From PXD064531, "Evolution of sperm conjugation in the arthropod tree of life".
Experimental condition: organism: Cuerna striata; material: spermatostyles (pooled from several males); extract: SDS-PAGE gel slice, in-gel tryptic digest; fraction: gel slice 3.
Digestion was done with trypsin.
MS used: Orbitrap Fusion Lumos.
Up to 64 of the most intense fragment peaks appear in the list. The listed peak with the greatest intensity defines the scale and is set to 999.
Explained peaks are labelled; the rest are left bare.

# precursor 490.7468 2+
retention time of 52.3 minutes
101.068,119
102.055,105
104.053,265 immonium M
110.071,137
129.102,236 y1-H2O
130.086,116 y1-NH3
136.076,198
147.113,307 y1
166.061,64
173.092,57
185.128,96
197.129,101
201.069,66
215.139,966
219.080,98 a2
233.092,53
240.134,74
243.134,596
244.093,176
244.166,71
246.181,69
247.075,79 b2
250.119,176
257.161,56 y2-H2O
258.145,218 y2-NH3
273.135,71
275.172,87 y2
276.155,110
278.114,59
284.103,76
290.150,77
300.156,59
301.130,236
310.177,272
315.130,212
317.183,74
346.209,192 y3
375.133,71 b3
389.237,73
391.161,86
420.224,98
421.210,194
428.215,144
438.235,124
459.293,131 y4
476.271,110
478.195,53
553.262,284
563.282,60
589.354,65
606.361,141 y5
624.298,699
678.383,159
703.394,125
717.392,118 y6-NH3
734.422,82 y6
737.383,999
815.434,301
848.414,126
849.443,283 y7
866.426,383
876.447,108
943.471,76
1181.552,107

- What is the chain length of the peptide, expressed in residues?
  Peptide length = 8 residues.

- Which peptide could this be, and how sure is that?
  #1 MDQFLAQK (secure)

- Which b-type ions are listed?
  b2 and b3.